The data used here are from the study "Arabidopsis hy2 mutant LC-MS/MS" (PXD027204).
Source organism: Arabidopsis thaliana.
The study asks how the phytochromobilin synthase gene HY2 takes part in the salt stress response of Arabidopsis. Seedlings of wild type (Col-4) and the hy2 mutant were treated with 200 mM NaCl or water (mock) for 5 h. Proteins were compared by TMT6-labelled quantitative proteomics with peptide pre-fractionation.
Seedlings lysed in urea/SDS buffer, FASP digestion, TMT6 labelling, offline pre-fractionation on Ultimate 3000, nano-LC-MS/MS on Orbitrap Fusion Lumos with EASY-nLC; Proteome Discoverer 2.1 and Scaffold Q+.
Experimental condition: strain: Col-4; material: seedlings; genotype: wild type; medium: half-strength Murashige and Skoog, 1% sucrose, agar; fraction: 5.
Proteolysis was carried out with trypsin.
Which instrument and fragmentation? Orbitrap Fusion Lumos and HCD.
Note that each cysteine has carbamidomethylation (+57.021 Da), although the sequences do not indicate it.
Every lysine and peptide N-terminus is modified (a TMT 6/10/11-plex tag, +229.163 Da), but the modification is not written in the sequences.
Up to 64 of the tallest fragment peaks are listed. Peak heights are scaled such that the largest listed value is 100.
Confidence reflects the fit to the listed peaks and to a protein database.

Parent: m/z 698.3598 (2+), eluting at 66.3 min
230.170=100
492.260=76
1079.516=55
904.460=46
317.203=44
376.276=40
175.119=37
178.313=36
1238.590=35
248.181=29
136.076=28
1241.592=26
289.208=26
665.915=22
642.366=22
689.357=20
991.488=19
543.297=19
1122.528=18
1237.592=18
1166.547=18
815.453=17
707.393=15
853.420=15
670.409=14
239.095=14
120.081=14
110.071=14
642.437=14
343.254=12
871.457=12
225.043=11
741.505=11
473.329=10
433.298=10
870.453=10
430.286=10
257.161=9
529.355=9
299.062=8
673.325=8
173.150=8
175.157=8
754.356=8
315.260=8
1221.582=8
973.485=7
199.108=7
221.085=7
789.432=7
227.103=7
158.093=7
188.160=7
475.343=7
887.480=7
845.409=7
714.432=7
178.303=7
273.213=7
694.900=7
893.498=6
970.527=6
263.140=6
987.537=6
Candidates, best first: {"SPEVFDSMVR": "99%"}
Mods: only the fixed ones
Formula: C58[13C]4H99N14[15N]O19S
Mass error: -1.2 ppm
Cleavages seen: 8 of 9
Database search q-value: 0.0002
Measured neutral mass: 1394.705 Da
Explained peaks:
- 120.081: imm F
- 158.093: y1-NH3
- 175.119: y1
- 199.108: int. PE-CO
- 227.103: int. PE
- 230.170: whole tag
- 257.161: y2-NH3
- 289.208: a1
- 317.203: b1
- 492.260: y4
- 543.297: b3
- 642.366: b4
- 689.357: prec-H2O++
- 754.356: y6
- 789.432: b5
- 853.420: y7
- 904.460: b6
- 973.485: b7-H2O
- 991.488: b7
- 1079.516: y9
- 1122.528: b8